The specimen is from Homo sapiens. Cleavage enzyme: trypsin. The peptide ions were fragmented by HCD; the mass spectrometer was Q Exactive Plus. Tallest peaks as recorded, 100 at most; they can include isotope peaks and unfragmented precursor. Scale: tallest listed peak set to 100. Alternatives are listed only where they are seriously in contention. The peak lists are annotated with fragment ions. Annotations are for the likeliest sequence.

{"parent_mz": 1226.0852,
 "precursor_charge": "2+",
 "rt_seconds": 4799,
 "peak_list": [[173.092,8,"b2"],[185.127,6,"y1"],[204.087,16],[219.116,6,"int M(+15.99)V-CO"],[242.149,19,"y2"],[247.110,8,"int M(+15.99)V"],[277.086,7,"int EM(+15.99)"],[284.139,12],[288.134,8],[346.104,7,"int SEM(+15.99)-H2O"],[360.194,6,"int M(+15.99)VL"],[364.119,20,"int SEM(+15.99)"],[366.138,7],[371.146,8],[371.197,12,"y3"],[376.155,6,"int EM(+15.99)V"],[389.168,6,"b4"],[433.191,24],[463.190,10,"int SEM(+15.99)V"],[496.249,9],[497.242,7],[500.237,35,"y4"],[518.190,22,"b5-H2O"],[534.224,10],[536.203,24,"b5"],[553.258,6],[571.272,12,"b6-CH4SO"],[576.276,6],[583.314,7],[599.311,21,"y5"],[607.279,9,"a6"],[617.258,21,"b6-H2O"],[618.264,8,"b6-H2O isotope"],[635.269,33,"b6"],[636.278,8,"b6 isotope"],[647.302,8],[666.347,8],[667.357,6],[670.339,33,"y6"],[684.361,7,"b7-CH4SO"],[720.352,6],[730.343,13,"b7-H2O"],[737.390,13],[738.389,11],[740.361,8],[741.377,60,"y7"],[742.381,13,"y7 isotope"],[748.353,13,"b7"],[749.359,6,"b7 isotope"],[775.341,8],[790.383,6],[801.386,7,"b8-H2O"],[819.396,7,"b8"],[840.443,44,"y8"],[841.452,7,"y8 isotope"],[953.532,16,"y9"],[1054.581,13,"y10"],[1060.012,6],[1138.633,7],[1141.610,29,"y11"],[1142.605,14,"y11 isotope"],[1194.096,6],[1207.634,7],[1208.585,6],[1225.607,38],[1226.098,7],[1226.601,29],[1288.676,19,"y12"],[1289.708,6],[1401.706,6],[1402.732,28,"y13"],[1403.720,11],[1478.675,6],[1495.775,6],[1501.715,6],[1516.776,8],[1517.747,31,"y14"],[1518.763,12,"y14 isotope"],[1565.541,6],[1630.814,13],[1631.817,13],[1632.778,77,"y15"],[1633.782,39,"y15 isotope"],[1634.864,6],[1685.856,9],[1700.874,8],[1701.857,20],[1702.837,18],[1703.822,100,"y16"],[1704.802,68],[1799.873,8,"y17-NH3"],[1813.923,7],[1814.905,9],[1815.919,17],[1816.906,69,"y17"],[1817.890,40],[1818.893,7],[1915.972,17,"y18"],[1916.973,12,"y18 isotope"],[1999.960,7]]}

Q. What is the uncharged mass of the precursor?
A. Result 2450.156 Da; calc: (m/z − 1.00728) × 2.

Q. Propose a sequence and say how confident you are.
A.
- TASEM(+15.99)VLADDNFSTIVAAVEEGR(+10.01) (secure, 99%)

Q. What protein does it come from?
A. Sarcoplasmic/endoplasmic reticulum calcium ATPase 1 (ATP2A1, O14983), residues 729 to 751; the same sequence is also encoded elsewhere (other genes: 1).

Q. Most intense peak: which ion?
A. The annotation at m/z 1703.822 is y16, which stands for the last 16 residues (ADDNFSTIVAAVEEGR), charge 1+.

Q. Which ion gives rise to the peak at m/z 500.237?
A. Assignment for m/z 500.237: y4, i.e. the last 4 residues (EEGR), charge 1+.